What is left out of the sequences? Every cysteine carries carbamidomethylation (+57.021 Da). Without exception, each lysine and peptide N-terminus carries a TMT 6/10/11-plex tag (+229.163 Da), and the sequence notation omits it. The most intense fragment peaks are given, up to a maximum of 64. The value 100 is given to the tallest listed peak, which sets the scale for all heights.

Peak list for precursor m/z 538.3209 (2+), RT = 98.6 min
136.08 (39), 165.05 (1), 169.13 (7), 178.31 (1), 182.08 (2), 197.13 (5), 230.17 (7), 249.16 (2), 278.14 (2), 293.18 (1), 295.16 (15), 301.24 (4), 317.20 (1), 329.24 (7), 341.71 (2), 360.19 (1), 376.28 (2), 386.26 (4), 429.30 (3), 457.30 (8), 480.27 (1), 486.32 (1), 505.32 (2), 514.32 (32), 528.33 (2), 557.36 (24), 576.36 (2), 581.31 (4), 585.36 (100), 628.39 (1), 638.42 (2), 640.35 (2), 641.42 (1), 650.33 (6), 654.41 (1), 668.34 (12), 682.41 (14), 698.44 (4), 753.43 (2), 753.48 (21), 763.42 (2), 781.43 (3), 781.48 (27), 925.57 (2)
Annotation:
| m/z | ion |
|---|---|
| 295.16 | y2 |
| 329.24 | b1 |
| 386.26 | b2 |
| 457.30 | b3 |
| 514.32 | b4 |
| 585.36 | b5 |
| 682.41 | b6 |
| 781.48 | b7 |
| 301.24 | a1 |
| 429.30 | a3 |
| 486.32 | a4 |
| 557.36 | a5 |
| 654.41 | a6 |
| 753.48 | a7 |
| 169.13 | int PV-CO |
| 197.13 | int PV |
| 360.19 | int PVY |
| 136.08 | Y immonium |
| 230.17 | whole tag |
Peptide matches:
#1 VGAGAPVYL	near certain, 99%
Modified residues: only the fixed ones; Chemical formula: C48[13C]4H83N10[15N]O13; Observed mass: 1074.627 Da

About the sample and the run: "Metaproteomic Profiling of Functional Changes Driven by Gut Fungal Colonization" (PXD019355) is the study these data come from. Organism(s): Mus musculus. Conditions of this sample: material: jejunal tissue. The proteins had been digested by trypsin. MS/MS on Orbitrap Fusion Lumos, fragmentation by HCD.